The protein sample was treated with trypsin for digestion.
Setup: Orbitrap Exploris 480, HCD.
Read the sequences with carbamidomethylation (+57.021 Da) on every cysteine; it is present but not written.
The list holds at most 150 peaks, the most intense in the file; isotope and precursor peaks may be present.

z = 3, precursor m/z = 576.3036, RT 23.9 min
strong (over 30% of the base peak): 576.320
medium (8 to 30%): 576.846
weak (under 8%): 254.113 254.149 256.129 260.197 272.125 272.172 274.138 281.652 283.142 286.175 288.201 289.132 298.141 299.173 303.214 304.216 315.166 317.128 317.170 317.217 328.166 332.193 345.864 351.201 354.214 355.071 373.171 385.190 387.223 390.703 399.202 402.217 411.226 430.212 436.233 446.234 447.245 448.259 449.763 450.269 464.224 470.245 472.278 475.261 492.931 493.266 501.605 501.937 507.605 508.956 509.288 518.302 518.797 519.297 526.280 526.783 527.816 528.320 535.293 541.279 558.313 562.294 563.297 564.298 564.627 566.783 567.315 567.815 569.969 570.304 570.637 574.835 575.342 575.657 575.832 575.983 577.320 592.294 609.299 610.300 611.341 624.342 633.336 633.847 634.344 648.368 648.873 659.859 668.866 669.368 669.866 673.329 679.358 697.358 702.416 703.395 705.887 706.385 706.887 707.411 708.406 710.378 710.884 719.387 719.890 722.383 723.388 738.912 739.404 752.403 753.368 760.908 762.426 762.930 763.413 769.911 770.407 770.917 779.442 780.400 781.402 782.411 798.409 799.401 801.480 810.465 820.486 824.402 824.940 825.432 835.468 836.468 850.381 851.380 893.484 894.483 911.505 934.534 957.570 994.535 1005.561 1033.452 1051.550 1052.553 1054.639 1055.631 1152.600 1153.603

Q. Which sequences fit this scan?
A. STTTALTGTLFASGDKR 99%

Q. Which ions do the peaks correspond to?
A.
256.129  internal TTA-H2O
272.125  b3-H2O
274.138  internal TTA
281.652  y5 2+
286.175  internal TAL
303.214  y2
304.216  y2 isotope
317.170  y6 2+
373.171  b4-H2O
387.223  internal TTAL
390.703  y7 2+
447.245  y8 2+
475.261  y4
526.280  y10 2+
526.783  y10 2+ isotope
562.294  y5
563.297  y5 isotope
624.342  y12-H2O 2+
633.336  y6
634.344  y6 isotope
659.859  y13-H2O 2+
668.866  y13 2+
669.368  y13 2+ isotope
669.866  y13 2+ 2nd isotope
710.378  y14-H2O 2+
710.884  y14-H2O 2+ isotope
719.387  y14 2+
719.890  y14 2+ isotope
760.908  y15-H2O 2+
769.911  y15 2+
770.407  y15 2+ isotope
780.400  y7
781.402  y7 isotope
782.411  y7 2nd isotope
893.484  y8
894.483  y8 isotope
994.535  y9
1051.550  y10
1052.553  y10 isotope
1152.600  y11
1153.603  y11 isotope
Likely interfering peptide: ESVILYGVDR (2+), giving y4 446.234, y5 609.299, y6 722.383, y7 835.468, y8 934.534